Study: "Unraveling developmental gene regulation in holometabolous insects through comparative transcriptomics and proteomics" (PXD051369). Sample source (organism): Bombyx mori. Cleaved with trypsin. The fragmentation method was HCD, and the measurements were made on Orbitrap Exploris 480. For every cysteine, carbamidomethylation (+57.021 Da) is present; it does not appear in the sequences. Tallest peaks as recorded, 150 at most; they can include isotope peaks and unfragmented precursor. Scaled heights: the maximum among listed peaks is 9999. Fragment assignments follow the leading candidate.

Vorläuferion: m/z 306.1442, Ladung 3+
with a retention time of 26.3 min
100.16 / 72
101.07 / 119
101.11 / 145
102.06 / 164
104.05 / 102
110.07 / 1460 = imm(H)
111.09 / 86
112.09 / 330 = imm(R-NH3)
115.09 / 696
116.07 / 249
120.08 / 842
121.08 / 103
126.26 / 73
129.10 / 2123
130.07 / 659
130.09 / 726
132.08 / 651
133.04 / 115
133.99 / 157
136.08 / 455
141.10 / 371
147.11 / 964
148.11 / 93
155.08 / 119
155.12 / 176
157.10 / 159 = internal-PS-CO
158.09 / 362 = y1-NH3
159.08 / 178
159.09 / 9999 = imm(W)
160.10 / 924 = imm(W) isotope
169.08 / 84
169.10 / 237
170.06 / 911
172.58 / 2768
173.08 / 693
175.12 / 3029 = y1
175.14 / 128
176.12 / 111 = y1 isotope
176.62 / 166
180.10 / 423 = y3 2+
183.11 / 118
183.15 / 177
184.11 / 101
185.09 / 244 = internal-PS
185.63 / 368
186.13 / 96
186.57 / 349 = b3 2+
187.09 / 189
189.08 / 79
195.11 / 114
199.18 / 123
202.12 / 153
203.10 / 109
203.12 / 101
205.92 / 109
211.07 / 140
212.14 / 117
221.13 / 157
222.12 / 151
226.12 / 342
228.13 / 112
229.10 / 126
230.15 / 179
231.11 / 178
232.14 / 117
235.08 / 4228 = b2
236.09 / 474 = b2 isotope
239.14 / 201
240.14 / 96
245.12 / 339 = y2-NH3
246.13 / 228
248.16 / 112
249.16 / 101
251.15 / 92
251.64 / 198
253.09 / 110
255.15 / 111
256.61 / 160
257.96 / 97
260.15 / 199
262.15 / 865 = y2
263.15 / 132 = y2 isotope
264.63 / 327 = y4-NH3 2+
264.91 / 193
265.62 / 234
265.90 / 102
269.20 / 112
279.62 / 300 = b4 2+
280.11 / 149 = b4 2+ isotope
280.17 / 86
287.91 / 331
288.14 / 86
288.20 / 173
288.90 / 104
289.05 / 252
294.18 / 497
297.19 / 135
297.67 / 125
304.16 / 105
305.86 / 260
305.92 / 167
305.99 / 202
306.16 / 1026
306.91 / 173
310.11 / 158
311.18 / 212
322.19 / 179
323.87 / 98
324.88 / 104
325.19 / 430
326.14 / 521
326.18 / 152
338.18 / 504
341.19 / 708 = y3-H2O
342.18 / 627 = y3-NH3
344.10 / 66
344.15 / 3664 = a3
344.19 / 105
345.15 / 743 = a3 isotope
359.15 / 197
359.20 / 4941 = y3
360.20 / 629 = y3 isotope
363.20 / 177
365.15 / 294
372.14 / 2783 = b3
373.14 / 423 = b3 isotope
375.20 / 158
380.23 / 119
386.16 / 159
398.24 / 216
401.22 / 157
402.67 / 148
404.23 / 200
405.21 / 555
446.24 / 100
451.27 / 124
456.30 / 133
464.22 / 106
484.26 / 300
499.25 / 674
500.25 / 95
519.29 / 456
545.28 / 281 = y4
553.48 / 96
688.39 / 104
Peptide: HN(-nh3)HWPSR, 0.55